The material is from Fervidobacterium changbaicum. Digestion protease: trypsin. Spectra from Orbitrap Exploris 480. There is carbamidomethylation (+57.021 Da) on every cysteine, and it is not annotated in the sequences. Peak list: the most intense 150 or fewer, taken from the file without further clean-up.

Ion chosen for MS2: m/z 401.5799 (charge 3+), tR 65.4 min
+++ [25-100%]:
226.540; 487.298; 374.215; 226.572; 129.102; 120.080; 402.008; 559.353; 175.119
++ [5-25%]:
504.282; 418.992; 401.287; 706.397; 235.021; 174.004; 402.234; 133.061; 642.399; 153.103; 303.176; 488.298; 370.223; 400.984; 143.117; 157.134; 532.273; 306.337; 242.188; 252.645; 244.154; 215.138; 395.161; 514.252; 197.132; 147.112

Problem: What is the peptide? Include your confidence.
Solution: LKFDIVLAQR
Est. probability: 0.99

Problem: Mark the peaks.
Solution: 487.298 -> y4; 374.215 -> y3; 120.080 -> imm F; 175.119 -> y1; 504.282 -> b4; 303.176 -> y2; 488.298 -> y4 iso1; 242.188 -> b2; 252.645 -> b4²⁺; 244.154 -> y4²⁺